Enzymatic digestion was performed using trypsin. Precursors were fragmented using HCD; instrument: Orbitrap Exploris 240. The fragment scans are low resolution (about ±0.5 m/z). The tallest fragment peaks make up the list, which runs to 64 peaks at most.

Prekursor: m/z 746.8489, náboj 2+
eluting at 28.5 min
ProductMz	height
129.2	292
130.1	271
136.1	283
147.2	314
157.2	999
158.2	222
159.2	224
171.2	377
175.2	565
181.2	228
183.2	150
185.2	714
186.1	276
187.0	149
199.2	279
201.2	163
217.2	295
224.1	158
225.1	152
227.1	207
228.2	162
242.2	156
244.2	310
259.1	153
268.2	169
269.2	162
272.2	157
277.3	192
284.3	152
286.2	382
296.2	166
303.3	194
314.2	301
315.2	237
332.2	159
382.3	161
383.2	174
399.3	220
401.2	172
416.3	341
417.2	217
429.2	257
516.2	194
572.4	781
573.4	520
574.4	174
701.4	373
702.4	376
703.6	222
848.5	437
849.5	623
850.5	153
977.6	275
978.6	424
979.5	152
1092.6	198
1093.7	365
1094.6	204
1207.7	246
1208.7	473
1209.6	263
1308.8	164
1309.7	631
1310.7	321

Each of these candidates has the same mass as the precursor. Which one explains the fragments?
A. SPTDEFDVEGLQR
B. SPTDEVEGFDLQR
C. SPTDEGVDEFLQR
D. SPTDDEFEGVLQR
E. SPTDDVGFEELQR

D = SPTDDEFEGVLQR.

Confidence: 0.99
Peaks accounted for:
y1 175.2
y2 303.3
y3 416.3
y5 572.4
y6 701.4
y7 848.5
y8 977.6
y9 1092.6
y10 1207.7
y11 1308.8
b2 185.2
b3 286.2
b4 401.2
b5 516.2
y3-NH3 399.3
b3-H2O 268.2
b4-H2O 383.2
a2 157.2